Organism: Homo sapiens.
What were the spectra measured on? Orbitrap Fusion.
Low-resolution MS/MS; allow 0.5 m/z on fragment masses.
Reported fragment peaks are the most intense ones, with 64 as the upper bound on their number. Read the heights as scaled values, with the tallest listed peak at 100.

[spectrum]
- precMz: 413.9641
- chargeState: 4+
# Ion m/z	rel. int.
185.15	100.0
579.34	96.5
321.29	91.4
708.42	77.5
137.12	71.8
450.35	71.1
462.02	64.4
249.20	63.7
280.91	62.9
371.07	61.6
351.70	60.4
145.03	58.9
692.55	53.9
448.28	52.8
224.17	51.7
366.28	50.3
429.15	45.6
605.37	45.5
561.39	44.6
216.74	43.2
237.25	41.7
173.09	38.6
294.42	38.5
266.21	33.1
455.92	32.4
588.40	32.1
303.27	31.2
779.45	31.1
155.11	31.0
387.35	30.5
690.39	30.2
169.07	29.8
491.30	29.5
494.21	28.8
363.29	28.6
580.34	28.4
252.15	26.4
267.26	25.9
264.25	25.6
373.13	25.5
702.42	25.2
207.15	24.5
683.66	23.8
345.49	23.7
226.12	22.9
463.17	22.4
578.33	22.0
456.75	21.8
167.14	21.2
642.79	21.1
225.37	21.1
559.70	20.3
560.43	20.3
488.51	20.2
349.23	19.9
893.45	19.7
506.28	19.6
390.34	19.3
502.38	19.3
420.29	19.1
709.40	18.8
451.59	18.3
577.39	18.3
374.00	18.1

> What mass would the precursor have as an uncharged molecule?
Mass (neutral) 1651.827 Da, computed as (m/z − 1.00728) × 4.

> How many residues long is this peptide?
14 residues.

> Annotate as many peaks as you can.
  145.03 a2
  155.11 b2-H2O
  167.14 y1-H2O
  173.09 b2
  185.15 y1
  252.15 b3-H2O
  303.27 y2-H2O
  321.29 y2
  390.34 y6++
  450.35 y3
  462.02 y11+++
  502.38 y8-H2O++
  559.70 y9++
  579.34 y4
  580.34 y4 isotope
  642.79 y10++
  692.55 y11++
  708.42 y5
  709.40 y5 isotope
  779.45 y6
  893.45 y7

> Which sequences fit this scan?
DGPVR[+10.0083]PQNAEEEK[+8.0142]R[+10.0083]
Conf.: firm, 99%

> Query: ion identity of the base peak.
The ion at m/z 185.15 is y1, corresponding to the last residue (R), charge 1+.